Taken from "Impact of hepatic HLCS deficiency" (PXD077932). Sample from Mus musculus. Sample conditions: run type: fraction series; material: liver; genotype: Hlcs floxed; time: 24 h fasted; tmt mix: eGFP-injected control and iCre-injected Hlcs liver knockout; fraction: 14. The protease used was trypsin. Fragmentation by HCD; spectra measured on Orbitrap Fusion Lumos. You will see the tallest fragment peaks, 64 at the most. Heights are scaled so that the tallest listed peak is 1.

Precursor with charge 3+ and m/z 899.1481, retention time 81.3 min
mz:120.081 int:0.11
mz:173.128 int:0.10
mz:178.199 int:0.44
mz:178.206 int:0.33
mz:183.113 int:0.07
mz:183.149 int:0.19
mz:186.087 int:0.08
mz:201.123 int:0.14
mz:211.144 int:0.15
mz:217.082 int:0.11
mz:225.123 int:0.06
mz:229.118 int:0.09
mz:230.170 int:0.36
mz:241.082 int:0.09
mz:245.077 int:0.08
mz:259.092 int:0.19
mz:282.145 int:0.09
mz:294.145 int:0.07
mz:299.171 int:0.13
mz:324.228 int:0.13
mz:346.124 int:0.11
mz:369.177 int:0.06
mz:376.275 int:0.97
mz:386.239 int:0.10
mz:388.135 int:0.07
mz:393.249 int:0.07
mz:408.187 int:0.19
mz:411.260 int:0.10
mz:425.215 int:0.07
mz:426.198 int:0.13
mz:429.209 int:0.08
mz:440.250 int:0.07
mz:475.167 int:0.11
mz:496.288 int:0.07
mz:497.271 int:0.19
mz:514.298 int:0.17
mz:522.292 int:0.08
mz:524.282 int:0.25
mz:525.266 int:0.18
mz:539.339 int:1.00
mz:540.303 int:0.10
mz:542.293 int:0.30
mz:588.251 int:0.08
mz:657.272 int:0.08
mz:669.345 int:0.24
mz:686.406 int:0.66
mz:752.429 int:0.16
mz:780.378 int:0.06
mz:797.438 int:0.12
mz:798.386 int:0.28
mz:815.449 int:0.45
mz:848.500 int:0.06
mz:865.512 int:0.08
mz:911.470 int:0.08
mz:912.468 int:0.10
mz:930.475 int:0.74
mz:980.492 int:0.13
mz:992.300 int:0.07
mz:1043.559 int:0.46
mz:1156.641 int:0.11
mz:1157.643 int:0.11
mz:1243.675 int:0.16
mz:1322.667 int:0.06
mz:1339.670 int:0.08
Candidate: QGLSGVPILSEEELSLLDEFYK(+229.16) (prob. 99%)
PTMs: a TMT 6/10/11-plex tag on K22; Molecular formula: C120[13C]4H196N25[15N]O40; Mass error: +0.7 ppm; Explained intensity: 78%; Bond coverage: 14 of 21; Neutral mass: 2694.422 Da; Stretches of unproven order: Q1-G2, S4-V6, P7-I8, S10-E13
Ion assignments: 376.28 y1, 539.34 y2, 686.41 y3, 815.45 y4, 930.48 y5, 1043.56 y6, 1156.64 y7, 1243.68 y8, 186.09 b2, 299.17 b3, 542.29 b6, 752.43 b8, 865.51 b9, 1339.67 b13, 797.44 y4-H2O, 912.47 y5-H2O, 282.15 b3-NH3, 369.18 b4-NH3, 425.22 b5-H2O, 426.20 b5-NH3, 524.28 b6-H2O, 525.27 b6-NH3, 514.30 a6, 173.13 internal-LS-CO, 183.11 internal-LS-H2O, 183.15 internal-PI-CO, 201.12 internal-LS, 211.14 internal-PI, 217.08 internal-SE, 229.12 internal-LD, 241.08 internal-EE-H2O, 245.08 internal-DE, 259.09 internal-EE, 324.23 internal-PIL, 346.12 internal-SEE, 388.14 internal-EEE, 411.26 internal-PILS, 475.17 internal-SEEE, 540.30 internal-PILSE, 669.35 internal-PILSEE, 120.08 imm. F, 230.17 whole tag, 1157.64 y7 M+1